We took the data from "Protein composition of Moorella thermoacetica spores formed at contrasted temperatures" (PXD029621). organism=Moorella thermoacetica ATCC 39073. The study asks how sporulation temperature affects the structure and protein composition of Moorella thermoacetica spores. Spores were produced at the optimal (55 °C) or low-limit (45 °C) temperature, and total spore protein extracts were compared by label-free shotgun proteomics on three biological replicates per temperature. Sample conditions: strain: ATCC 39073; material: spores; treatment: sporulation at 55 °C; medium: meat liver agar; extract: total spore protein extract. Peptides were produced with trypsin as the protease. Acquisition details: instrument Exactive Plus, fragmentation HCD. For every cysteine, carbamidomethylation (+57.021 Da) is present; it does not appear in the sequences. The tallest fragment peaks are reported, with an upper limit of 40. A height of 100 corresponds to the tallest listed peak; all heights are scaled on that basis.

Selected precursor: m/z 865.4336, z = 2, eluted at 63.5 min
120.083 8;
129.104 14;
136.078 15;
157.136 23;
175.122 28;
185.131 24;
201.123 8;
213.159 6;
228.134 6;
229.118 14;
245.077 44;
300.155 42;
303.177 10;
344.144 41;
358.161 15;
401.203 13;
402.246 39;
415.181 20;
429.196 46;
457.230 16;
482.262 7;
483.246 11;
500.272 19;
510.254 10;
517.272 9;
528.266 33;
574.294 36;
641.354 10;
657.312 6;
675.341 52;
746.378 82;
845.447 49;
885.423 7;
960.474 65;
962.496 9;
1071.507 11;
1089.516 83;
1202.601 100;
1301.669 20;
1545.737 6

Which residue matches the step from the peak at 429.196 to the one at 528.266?
With a residue mass of 99.068, valine (V) matches the gap of 99.070.

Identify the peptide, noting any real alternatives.
- ALDEVLEDVATGDVQR [99%]

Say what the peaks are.
y1+ = 175.122, y2+ = 303.177, y3+ = 402.246, y4+ = 517.272, y5+ = 574.294, y6+ = 675.341, y7+ = 746.378, y8+ = 845.447, y9+ = 960.474, y10+ = 1089.516, y11+ = 1202.601, y12+ = 1301.669, y14+ = 1545.737, b3+ = 300.155, b4+ = 429.196, b5+ = 528.266, b6+ = 641.354, b8+ = 885.423, y10-H2O+ = 1071.507, b5-H2O+ = 510.254, a2+ = 157.136, a4+ = 401.203, a5+ = 500.272, internal-LD-CO = 201.123, internal-VL = 213.159, internal-VQ = 228.134, internal-LD = 229.118, internal-DE = 245.077, internal-DEV = 344.144, internal-LDE = 358.161, internal-EDVA = 415.181, internal-LDEV = 457.230

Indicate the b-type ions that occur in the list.
b3, b4, b5, b6 and b8.

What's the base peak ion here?
The ion observed at m/z 1202.601 is y11+. It represents the last 11 residues (LEDVATGDVQR), charge 1+.

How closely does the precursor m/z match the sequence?
Computed m/z 865.4338, giving -0.2 ppm error.